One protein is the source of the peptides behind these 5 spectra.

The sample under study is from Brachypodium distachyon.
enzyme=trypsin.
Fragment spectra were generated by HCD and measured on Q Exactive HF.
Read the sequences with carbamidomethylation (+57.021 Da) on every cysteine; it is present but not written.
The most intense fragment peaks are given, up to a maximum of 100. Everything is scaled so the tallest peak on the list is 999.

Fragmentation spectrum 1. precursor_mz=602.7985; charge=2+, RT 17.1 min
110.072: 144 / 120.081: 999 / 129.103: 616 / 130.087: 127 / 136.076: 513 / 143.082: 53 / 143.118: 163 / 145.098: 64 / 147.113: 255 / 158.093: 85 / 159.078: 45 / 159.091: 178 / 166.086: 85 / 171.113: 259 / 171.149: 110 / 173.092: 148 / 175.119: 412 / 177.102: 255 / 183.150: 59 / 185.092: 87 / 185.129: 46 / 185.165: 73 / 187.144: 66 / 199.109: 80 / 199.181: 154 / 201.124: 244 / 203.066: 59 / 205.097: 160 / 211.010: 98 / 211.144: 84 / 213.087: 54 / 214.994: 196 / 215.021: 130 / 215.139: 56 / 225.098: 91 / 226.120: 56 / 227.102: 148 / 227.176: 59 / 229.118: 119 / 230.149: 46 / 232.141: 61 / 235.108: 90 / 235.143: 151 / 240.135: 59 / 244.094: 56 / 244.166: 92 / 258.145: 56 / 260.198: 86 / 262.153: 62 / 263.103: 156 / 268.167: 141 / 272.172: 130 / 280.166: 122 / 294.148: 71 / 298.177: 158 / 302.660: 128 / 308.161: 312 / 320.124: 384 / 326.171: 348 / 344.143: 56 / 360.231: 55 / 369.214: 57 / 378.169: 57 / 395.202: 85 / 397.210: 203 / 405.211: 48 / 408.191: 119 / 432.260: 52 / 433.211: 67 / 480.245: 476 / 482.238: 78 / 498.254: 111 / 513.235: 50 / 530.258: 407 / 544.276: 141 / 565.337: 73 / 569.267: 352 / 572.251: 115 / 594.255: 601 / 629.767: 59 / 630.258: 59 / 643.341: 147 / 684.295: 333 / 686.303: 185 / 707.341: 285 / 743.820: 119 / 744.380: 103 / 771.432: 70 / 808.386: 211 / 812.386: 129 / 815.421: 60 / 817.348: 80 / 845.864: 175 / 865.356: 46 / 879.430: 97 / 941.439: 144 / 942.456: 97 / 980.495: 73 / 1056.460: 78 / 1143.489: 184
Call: [Gln->pyro-Glu]-QTIATIGENM[Oxidation]K, confident
Assigned peaks: y1-H2O = 129.103, y1-NH3 = 130.087, y1 = 147.113, a2 = 185.092, b2 = 213.087, y2-CH4SO = 230.149, y2 = 294.148, a3 = 298.177, b3-H2O = 308.161, b3 = 326.171, a4 = 369.214, b4 = 397.210, y3 = 408.191, b5-H2O = 480.245, b5 = 498.254, y5-CH4SO = 530.258, y5 = 594.255, y6-CH4SO = 643.341, y6 = 707.341, y7 = 808.386, y8-CH4SO = 815.421, y8 = 879.430

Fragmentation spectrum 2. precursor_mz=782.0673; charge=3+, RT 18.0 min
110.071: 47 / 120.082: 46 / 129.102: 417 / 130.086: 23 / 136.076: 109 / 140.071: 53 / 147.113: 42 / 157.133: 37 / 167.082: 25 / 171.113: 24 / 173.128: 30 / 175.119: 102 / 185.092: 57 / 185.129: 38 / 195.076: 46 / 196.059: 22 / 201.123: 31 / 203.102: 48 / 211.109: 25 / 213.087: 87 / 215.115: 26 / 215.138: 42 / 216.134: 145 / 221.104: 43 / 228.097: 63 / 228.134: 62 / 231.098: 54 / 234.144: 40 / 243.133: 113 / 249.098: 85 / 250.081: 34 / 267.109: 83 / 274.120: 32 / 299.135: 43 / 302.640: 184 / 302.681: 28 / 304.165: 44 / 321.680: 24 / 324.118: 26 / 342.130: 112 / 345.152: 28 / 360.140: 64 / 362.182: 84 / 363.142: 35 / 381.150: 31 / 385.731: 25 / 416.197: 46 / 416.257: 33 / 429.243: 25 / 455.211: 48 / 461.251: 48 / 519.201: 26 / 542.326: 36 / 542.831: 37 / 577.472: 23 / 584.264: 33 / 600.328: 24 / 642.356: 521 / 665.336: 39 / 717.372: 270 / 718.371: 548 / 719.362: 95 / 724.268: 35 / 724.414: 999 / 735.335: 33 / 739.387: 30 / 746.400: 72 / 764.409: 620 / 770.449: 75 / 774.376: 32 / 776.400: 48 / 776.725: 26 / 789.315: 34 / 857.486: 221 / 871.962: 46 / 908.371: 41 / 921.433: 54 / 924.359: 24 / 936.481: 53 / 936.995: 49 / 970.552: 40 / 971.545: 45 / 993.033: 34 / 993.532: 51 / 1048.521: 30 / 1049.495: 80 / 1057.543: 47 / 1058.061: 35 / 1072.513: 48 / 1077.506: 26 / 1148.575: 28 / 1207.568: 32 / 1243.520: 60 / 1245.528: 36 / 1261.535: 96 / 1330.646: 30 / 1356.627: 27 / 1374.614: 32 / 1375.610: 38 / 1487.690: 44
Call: ETELEMQREDLLSKPEQIR, confident
Assigned peaks: y1 = 175.119, a2 = 203.102, b2-H2O = 213.087, b2 = 231.098, y5 2+ = 321.680, b3-H2O = 342.130, b3 = 360.140, y6 2+ = 385.731, y3 = 416.257, y7 2+ = 429.243, b4-H2O = 455.211, y9 2+ = 542.326, y9 2+ 13C = 542.831, b5-H2O = 584.264, y5 = 642.356, y6 = 770.449, precursor-NH3 3+ = 776.400, y7 = 857.486, y14 2+ = 871.962, y15 2+ = 936.481, y8 = 970.552, y16 2+ = 993.033, y16 2+ 13C = 993.532, y17 2+ = 1057.543, b10-H2O = 1243.520, b10 = 1261.535, b11-H2O = 1356.627, b11 = 1374.614, b11 13C = 1375.610, b12 = 1487.690

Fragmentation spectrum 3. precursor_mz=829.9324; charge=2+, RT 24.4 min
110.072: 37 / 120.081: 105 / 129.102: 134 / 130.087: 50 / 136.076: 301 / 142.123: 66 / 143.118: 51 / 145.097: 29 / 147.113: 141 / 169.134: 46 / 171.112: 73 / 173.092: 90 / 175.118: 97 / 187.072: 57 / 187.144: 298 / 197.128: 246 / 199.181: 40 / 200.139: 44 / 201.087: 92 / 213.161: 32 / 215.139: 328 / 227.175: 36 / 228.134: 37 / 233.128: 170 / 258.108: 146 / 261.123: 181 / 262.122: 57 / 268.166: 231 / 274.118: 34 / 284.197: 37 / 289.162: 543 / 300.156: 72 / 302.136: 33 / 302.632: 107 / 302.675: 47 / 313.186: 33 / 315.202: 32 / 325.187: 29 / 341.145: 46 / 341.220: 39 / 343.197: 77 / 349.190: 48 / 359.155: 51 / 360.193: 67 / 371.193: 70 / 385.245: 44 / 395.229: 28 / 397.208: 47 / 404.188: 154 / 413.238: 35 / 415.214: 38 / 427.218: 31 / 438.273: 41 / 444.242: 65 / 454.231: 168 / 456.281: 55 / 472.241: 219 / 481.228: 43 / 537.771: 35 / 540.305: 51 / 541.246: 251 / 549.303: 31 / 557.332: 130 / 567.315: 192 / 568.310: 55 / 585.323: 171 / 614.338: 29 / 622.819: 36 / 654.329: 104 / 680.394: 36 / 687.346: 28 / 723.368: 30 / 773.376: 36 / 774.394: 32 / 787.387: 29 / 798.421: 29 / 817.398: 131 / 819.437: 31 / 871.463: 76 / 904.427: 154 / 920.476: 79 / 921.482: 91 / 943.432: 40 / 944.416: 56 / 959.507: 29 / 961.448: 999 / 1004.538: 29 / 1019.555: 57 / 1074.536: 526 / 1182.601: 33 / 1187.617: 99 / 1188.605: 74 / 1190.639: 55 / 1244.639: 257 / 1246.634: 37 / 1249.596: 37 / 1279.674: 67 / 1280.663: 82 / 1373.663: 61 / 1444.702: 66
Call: LTAEGLIGSYIHDNR, confident
Assigned peaks: imm H = 110.072, imm Y = 136.076, GL-CO internal = 143.118, TA-CO internal = 145.097, GL internal = 171.112, TA internal = 173.092, y1 = 175.118, EG internal = 187.072, a2 = 187.144, b2-H2O = 197.128, LI-CO internal = 199.181, AE internal = 201.087, b2 = 215.139, LI internal = 227.175, AEG internal = 258.108, b3-H2O = 268.166, GLI internal = 284.197, y2 = 289.162, EGL internal = 300.156, TAE internal = 302.136, GLIG internal = 341.220, TAEG internal = 359.155, AEGL internal = 371.193, b4-H2O = 397.208, y3 = 404.188, EGLI internal = 413.238, b4 = 415.214, a5 = 444.242, b5-H2O = 454.231, b5 = 472.241, y8 2+ = 481.228, y9 2+ = 537.771, y4 = 541.246, a6 = 557.332, b6-H2O = 567.315, b6 = 585.323, y11 2+ = 622.819, y5 = 654.329, b7-H2O = 680.394, y12 2+ = 687.346, y14 2+ = 773.376, y6 = 817.398, y7 = 904.427, y8-H2O = 943.432, y8-NH3 = 944.416, y8 = 961.448, y9 = 1074.536, y10 = 1187.617, y11 = 1244.639, y12 = 1373.663, y13 = 1444.702

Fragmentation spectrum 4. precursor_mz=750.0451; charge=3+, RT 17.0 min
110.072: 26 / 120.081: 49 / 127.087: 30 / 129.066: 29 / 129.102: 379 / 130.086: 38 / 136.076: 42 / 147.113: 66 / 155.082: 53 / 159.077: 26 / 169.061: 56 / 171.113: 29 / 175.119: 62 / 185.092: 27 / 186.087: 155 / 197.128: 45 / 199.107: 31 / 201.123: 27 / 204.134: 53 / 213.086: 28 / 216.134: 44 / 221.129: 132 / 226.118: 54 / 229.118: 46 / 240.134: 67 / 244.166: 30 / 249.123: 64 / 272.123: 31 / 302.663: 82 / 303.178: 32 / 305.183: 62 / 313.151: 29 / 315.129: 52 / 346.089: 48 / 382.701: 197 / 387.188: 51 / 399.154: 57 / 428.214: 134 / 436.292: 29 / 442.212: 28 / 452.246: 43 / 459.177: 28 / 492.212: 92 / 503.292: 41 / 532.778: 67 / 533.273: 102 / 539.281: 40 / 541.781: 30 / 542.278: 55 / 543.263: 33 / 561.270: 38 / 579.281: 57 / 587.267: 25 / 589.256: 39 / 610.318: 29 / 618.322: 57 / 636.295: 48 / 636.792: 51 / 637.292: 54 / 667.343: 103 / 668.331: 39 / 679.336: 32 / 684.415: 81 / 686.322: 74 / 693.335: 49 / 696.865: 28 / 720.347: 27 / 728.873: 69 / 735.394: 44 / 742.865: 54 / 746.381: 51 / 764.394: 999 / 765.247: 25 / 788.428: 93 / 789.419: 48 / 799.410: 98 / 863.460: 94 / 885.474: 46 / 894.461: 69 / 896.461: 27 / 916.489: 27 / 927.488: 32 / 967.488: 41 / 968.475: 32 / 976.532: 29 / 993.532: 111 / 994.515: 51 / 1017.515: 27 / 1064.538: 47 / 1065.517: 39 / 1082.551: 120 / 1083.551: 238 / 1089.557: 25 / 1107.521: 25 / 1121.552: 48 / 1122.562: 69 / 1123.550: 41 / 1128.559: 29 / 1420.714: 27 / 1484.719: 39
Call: KSEM[Oxidation]PPLKDDDLVPGASFTGK, confident
Assigned peaks: imm F = 120.081, y1-H2O = 129.102, y1-NH3 = 130.086, y1 = 147.113, b2-NH3 = 199.107, y2 = 204.134, b2 = 216.134, PGA internal = 226.118, y3 = 305.183, PGAS internal = 313.151, DDD internal = 346.089, y8 2+ = 382.701, b4-CH4SO = 428.214, PPLK internal = 436.292, y4 = 452.246, b4 = 492.212, y5 = 539.281, a5 = 561.270, b10 2+ = 579.281, b5 = 589.256, y6 = 610.318, b11 2+ = 636.792, b11 2+ 13C = 637.292, y7 = 667.343, b6 = 686.322, b12 2+ = 693.335, b13 2+ = 742.865, y8-H2O = 746.381, y8 = 764.394, b7 = 799.410, y9 = 863.460, b8 = 927.488, y10 = 976.532, b13 = 1484.719

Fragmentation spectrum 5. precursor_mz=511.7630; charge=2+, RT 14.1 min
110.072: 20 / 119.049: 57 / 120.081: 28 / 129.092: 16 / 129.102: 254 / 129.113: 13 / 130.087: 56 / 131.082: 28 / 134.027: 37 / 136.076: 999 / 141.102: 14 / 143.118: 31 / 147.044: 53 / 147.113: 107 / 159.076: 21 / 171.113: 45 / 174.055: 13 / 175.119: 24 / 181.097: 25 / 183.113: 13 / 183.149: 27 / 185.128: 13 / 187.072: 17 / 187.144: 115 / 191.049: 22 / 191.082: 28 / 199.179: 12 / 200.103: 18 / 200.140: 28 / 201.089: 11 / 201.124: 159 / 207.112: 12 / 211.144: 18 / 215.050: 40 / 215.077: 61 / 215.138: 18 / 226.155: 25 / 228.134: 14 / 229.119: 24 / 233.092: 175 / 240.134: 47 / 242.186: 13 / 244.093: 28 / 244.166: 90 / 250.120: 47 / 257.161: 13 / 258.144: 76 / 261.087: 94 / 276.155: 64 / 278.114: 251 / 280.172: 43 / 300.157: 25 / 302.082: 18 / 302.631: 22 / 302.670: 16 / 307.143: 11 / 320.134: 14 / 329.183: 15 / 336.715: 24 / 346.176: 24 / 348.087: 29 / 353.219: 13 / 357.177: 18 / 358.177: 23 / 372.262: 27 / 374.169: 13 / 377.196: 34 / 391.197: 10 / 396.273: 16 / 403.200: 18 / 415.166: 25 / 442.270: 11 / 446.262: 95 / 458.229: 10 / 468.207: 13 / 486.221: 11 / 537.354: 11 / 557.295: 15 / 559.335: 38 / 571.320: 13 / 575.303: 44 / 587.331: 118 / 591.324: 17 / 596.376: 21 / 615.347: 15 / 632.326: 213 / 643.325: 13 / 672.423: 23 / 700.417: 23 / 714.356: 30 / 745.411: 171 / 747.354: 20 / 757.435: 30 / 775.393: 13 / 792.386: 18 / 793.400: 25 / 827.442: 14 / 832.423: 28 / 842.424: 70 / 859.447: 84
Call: YNLGEGLEK, confident
Assigned peaks: y1-H2O = 129.102, y1-NH3 = 130.087, imm Y = 136.076, LG-CO internal = 143.118, y1 = 147.113, GE-CO internal = 159.076, LG internal = 171.113, GE internal = 187.072, NL-CO internal = 200.140, NL internal = 228.134, GEG internal = 244.093, a2 = 250.120, y2-H2O = 258.144, b2-NH3 = 261.087, y2 = 276.155, b2 = 278.114, LGE internal = 300.157, LGEG internal = 357.177, b3-NH3 = 374.169, b3 = 391.197, y4 = 446.262, y5-H2O = 557.295, y5 = 575.303, y6 = 632.326, y7 = 745.411, y8-NH3 = 842.424, y8 = 859.447

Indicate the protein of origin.
Elongation factor Ts, mitochondrial (LOC100836461, I1HXX8).

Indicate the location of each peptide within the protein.
KSEMPPLKDDDLVPGASFTGK (117-137), ETELEMQREDLLSKPEQIR (645-663), QTIATIGENMK (699-709), YNLGEGLEK (716-724), LTAEGLIGSYIHDNR (819-833).

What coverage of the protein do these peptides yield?
They cover 8% of the protein, 75 of its 962 residues.